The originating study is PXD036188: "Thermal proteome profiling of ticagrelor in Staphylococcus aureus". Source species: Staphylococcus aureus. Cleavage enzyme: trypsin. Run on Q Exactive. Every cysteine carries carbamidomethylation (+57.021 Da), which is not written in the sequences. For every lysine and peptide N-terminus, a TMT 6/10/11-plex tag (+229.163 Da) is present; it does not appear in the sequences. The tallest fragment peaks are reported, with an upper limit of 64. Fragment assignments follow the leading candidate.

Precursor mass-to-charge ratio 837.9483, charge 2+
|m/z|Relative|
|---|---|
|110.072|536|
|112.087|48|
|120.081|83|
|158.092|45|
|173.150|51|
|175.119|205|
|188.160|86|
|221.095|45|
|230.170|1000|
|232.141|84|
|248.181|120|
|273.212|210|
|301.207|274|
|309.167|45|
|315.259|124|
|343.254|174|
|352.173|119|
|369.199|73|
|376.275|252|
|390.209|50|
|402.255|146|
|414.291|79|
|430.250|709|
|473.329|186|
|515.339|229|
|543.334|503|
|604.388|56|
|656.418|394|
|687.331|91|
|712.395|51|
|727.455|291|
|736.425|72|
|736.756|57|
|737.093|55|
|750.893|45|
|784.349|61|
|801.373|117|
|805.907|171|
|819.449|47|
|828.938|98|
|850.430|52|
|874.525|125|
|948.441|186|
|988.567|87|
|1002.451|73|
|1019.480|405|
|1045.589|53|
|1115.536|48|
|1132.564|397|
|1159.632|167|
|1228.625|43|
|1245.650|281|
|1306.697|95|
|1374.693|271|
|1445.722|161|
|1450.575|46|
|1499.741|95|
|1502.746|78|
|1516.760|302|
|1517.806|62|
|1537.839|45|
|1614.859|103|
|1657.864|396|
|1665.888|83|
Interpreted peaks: {"y1": 175.119, "y2": 232.141, "y3": 369.199, "y6": 687.331, "y7": 801.373, "y8": 948.441, "y9": 1019.480, "y10": 1132.564, "y11": 1245.650, "y12": 1374.693, "b1": 301.207, "b2": 430.250, "b3": 543.334, "b4": 656.418, "b5": 727.455, "b6": 874.525, "b7": 988.567, "b8": 1045.589, "b9": 1159.632, "b10": 1306.697, "b12++": 750.893, "y1-NH3": 158.092, "y3-NH3": 352.173, "y7-NH3": 784.349, "y9-NH3": 1002.451, "y10-NH3": 1115.536, "y11-NH3": 1228.625, "a1": 273.212, "a2": 402.255, "a3": 515.339, "parent-H2O++": 828.938, "immonium H": 110.072, "immonium R-NH3": 112.087, "immonium F": 120.081, "whole tag": 230.170}
Candidates:
1. AEIIAFNGNFHGR (99%)
Calculated mass: 1673.8841 Da; Share of listed intensity explained: 71%; Cleavages seen: 12 of 12; From protein: Ornithine aminotransferase 2 (rocD2, P60297); Residues: 132-144; Residues whose order the peaks leave open: none